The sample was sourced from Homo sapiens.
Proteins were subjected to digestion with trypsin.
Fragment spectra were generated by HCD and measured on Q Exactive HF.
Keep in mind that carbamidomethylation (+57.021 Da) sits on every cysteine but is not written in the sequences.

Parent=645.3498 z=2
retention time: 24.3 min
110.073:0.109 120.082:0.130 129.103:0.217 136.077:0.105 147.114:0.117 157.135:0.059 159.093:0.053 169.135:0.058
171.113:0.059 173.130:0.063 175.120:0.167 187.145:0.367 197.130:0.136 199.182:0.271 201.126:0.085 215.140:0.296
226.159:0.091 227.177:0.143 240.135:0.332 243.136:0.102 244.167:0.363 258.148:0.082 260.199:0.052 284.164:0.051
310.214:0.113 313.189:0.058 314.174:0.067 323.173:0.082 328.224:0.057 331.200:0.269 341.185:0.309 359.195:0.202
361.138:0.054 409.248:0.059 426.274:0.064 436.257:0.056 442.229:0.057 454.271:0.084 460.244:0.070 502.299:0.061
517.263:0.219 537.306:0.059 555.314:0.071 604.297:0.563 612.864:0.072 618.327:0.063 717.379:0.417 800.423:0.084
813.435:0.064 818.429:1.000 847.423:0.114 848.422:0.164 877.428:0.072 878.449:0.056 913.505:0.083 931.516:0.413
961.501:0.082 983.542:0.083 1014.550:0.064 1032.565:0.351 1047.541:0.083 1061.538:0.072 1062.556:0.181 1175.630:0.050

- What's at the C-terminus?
  Residue: lysine (K).

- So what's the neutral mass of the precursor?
  M = (m/z − 1.00728) × 2 = 1288.685 Da.

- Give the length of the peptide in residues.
  Its length is 13 residues.

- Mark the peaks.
  147.114 [y1 +K], 244.167 [y2 +P], 331.200 [y3 +S], 460.244 [y4 +E], 517.263 [y5 +G], 604.297 [y6 +S], 717.379 [y7 +I], 818.429 [y8 +T], 931.516 [y9 +L], 1032.565 [y10 +T], 258.148 [b3 +GSL], 359.195 [b4 +T], 129.103 [y1-H2O], 226.159 [y2-H2O], 313.189 [y3-H2O], 314.174 [y3-NH3], 442.229 [y4-H2O], 800.423 [y8-H2O], 913.505 [y9-H2O], 1014.550 [y10-H2O], 240.135 [b3-H2O], 341.185 [b4-H2O], 454.271 [b5-H2O], 555.314 [b6-H2O], 173.130 [internal SL-CO], 187.145 [internal LT-CO], 197.130 [internal LT-H2O], 201.126 [internal SL], 215.140 [internal LT], 310.214 [internal LTL-H2O], 328.224 [internal LTL], 361.138 [internal SGES]

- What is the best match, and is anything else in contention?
  GSLTLTISGESPK (near certain)

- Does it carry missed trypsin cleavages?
  None present.